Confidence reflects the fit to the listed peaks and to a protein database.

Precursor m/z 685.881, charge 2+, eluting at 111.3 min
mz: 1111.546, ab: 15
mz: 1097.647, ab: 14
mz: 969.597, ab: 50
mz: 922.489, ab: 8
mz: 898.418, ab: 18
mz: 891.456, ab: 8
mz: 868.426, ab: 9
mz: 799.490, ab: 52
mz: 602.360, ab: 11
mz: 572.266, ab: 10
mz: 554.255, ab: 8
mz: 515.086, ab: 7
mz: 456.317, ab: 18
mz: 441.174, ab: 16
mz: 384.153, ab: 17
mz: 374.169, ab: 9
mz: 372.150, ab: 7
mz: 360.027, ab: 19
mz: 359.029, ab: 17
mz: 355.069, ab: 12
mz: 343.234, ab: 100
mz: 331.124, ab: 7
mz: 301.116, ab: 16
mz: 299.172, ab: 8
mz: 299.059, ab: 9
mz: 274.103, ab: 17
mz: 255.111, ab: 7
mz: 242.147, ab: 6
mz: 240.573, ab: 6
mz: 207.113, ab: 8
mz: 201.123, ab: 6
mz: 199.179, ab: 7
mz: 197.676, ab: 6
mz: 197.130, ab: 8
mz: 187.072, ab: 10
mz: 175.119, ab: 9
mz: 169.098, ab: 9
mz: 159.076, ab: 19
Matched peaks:
- b2, 159.076
- int PV, 197.130
- b3, 274.103
- int GAGI, 299.172
- int GDGA, 301.116
- b4, 331.124
- y3, 343.234
- b5-H2O, 384.153
- b6-H2O, 441.174
- y4, 456.317
- b7-H2O, 554.255
- b7, 572.266
- y7, 799.490
- y9, 969.597
- y11, 1097.647
Candidate sequences: {"TGDGAGILTEIPVK": 0.99}
Modified residues: none; Elemental formula: C60H103N15O21; Cleavages seen: 7 of 13; From protein: Glutamate synthase [NADPH] large chain (gltB, O67512); Protein positions: 47-60; Organism: Aquifex aeolicus; Precursor neutral mass: 1369.747 Da

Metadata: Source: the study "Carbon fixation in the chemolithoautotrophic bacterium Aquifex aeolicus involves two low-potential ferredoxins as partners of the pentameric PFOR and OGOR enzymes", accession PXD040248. The specimen is from Aquifex aeolicus. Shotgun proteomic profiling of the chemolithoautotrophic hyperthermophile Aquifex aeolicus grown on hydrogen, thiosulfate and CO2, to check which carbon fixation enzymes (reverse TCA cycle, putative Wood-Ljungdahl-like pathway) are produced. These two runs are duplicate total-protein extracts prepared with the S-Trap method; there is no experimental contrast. Recorded for this sample: strain: VF5; material: cells; medium: SME mineral medium with H2/CO2 and thiosulfate; time: late exponential phase; extract: soluble fraction. Protein digestion was performed with trypsin. Peptides were fragmented with HCD and the spectra were recorded on Q Exactive.